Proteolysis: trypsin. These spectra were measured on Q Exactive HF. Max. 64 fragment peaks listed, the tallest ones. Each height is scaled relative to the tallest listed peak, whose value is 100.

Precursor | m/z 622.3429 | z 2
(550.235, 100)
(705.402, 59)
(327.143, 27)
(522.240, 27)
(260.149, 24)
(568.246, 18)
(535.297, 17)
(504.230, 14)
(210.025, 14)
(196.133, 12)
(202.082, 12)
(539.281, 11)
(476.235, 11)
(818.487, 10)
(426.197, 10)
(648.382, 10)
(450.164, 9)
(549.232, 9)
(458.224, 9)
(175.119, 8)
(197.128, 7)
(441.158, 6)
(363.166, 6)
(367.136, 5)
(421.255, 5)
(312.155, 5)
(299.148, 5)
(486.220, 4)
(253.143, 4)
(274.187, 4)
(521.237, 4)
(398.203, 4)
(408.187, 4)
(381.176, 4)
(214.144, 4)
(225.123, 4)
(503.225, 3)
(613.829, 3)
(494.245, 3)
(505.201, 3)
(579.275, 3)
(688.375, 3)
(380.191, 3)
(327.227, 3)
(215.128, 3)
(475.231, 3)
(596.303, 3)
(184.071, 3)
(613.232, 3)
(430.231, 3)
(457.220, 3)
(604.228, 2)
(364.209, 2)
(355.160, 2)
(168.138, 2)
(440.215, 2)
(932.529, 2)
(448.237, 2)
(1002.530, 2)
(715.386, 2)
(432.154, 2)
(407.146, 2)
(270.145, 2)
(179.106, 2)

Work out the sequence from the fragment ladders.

Precursor at m/z 622.3429 and 2+, hence neutral mass 1242.671 Da.

y ions in order from the C-terminus, measured from water plus a proton (19.018):
y1 175.119: +156.101 = R
y2 274.187: +99.068 = V
y3 421.255: +147.068 = F
y4 535.297: +114.042 = N
y5 648.382: +113.085 = L/I
y6 705.402: +57.020 = G
y7 818.487: +113.085 = L/I
y8 932.529: +114.042 = N
From the last y ion to the intact peptide (MH+): 311.15 = unidentified residues

With a proton (1.007) as the starting point, the b ladder from the N-terminus reads:
b 225.123: +224.116 = unidentified residues
b 312.155: +87.032 = S
b 426.197: +114.042 = N
b 539.281: +113.084 = L/I
b 596.303: +57.022 = G

These steps get as far as {224.116}SNLGLNFVR, leaving the gaps open. Any L could be I.

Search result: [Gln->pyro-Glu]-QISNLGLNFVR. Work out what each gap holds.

224.116 = [Gln->pyro-Glu]-QI (calculated 224.116)
The peptide's calculated mass is 1242.672 Da.

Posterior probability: 0.99
Fragment ions: 175.119 y1 | 197.128 a2 | 225.123 b2 | 274.187 y2 | 312.155 b3 | 398.203 a4 | 408.187 b4-H2O | 421.255 y3 | 426.197 b4 | 535.297 y4 | 539.281 b5 | 579.275 b6-NH3 | 596.303 b6 | 613.829 precursor-NH3 2+ | 648.382 y5 | 688.375 y6-NH3 | 705.402 y6 | 818.487 y7 | 932.529 y8 | 1002.530 y9-NH3